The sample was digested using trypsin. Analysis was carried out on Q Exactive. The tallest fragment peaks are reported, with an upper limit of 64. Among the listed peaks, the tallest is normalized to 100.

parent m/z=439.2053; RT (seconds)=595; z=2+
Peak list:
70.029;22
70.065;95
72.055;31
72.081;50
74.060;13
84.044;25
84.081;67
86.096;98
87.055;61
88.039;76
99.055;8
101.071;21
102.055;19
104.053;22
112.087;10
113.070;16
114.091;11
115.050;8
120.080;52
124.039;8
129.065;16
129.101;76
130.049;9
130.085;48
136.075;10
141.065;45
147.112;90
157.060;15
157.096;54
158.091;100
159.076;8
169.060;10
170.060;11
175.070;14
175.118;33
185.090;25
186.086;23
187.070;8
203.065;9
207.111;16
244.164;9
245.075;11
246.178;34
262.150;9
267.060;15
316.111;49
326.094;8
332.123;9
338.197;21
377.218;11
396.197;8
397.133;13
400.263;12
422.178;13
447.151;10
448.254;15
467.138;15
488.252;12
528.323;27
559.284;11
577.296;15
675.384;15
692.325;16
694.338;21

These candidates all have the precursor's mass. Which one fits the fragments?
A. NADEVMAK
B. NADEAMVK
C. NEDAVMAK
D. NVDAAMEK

B

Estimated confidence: confident, 99%
Matched peaks: a2 = 158.09 | y1 = 147.11 | y1-H2O = 129.10 | immonium D = 88.04 | immonium K-NH3 = 84.08 | a1 = 87.06 | immonium V = 72.08 | int ADE = 316.11 | y1-NH3 = 130.09 | y2 = 246.18 | immonium E-H2O = 84.04 | b2 = 186.09 | immonium M = 104.05 | immonium E = 102.06 | y6 = 692.33 | y4 = 448.25 | y5 = 577.30 | y3 = 377.22 | y5-H2O = 559.28 | b2-NH3 = 169.06 | int DEAM = 447.15 | int EAM = 332.12